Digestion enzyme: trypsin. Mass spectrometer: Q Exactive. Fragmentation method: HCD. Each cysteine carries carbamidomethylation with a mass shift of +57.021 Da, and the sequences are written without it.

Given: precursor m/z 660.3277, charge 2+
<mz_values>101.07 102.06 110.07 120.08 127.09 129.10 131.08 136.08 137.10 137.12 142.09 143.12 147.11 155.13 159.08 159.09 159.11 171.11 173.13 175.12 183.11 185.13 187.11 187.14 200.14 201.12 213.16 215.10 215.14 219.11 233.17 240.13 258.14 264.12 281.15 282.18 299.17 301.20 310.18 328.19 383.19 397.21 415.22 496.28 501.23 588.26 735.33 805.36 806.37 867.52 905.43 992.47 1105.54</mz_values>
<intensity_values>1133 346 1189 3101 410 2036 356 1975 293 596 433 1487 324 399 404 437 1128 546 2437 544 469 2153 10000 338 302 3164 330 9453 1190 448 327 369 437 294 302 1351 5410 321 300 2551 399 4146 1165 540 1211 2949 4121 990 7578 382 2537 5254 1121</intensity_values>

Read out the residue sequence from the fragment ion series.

Taking the precursor at m/z 660.3277 with its charge of 2+, we get a neutral mass of 1318.641 Da.

The y ions, taken from the C-terminus, build up from water plus a proton (19.018):
y1 185.13: +166.11 = R(+10.01)
y2 299.17: +114.04 = N
y4 501.23: +202.06 = a gap that could be A + M, or D + S
y5 588.26: +87.03 = S
y6 735.33: +147.07 = F
y7 806.37: +71.04 = A
y8 905.43: +99.06 = V
y9 992.47: +87.04 = S
From: last y ion; to: whole peptide (MH+); difference: 327.18 = residues left unassigned

For the b series, read from the N-terminus and start from a proton (1.007):
b2 215.10: +214.09 = a gap that could be D + V
b3 328.19: +113.09 = L/I
b4 415.22: +87.03 = S

These singly charged ions give only part of the sequence: <gap 214.09>LSVAFS<gap 202.06>NR(+10.01). Leu and Ile weigh the same, so both are written L.

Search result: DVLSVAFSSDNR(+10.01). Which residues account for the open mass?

DV weighs 214.095, for the gap of 214.09.
SD weighs 202.059, for the gap of 202.06.
Calculated mass 1318.639 Da; observed 1318.641 Da.

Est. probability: 0.99
Assigned peaks: 120.08: imm. F | 143.12: VA-CO internal | 171.11: VA internal | 173.13: LS-CO internal | 183.11: LS-H2O internal | 185.13: y1 | 187.11: a2 | 201.12: LS internal | 213.16: VL internal | 215.10: b2 | 219.11: AF internal | 240.13: SVA-H2O internal | 258.14: SVA internal | 299.17: y2 | 310.18: b3-H2O | 328.19: b3 | 397.21: b4-H2O | 415.22: b4 | 496.28: b5-H2O | 501.23: y4 | 588.26: y5 | 735.33: y6 | 806.37: y7 | 905.43: y8 | 992.47: y9